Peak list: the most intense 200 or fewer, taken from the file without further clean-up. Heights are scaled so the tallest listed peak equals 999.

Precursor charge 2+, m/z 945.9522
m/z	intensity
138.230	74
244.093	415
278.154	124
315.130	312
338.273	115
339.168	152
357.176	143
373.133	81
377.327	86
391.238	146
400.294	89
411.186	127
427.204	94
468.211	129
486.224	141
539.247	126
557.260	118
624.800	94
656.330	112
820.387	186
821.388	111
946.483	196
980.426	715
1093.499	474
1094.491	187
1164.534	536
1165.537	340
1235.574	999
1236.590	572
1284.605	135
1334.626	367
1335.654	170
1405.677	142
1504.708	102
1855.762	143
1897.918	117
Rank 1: ELNEAVAALC[+57.0215]GDQEIMK
Posterior probability: 0.99
PTMs: carbamidomethylation on C10; Monoisotopic mass: 1889.8863 Da; Mass error: +1.9 ppm; Protein match: Centromere protein F (CENPF, P49454); Taxon: Homo sapiens
Fragment assignments:
* 1235.574 = y11
* 980.426 = y8
* 1164.534 = y10
* 1093.499 = y9
* 244.093 = internal NE
* 1334.626 = y12
* 1165.537 = y10 isotope
* 315.130 = internal NEA
* 820.387 = y7
* 339.168 = b3-H2O
* 391.238 = y3
* 357.176 = b3
* 1405.677 = y13
* 486.224 = b4
* 468.211 = b4-H2O
* 539.247 = b5-H2O
* 278.154 = y2
* 557.260 = b5
* 656.330 = b6
* 821.388 = y7 isotope
* 373.133 = internal DQE

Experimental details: Source species: Homo sapiens. Conditions of this sample: material: cell line. Enzyme: trypsin. The fragmentation method was HCD.